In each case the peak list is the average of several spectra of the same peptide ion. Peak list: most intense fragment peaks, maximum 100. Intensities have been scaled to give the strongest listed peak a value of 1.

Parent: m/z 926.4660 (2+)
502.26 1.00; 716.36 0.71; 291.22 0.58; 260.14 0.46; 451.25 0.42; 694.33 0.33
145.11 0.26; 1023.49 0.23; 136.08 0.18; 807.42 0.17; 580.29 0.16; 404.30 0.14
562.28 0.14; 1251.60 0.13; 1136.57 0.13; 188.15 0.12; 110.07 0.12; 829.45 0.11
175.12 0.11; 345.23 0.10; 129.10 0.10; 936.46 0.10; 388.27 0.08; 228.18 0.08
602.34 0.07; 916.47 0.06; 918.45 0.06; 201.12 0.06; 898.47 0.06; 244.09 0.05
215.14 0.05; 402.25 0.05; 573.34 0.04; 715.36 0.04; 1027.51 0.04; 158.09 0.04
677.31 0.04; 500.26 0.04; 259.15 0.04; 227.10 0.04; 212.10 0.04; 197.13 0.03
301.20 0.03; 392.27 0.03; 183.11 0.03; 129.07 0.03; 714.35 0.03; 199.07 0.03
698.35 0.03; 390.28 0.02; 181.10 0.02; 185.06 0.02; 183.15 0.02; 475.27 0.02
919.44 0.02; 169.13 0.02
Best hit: [iTRAQ4plex]-DIEVDLSEINEC[Carbamidomethyl]K[iTRAQ4plex]
Posterior probability: 99%
PTMs: an iTRAQ 4-plex tag on the N-terminus, carbamidomethylation on C12 and an iTRAQ 4-plex tag on K13 | Molecular formula: C72[13C]6H130N18[15N]2O29S | Backbone bonds with an ion: 11 of 12
Identified fragments:
- 291.22: y1
- 451.25: y2
- 580.29: y3
- 694.33: y4
- 807.42: y5
- 936.46: y6
- 1023.49: y7
- 1136.57: y8
- 1251.60: y9
- 260.14: b1
- 502.26: b3
- 716.36: b5
- 829.45: b6
- 916.47: b7
- 562.28: y3-H2O
- 677.31: y4-NH3
- 918.45: y6-H2O
- 698.35: b5-H2O
- 898.47: b7-H2O
- 1027.51: b8-H2O
- 345.23: a2
- 183.11: internal-LS-H2O
- 201.12: internal-LS
- 244.09: internal-NE
- 145.11: intact tag
- 919.44: y6-H2O iso1

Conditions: Source organism: Plasmodium falciparum. Fragmentation was carried out by HCD.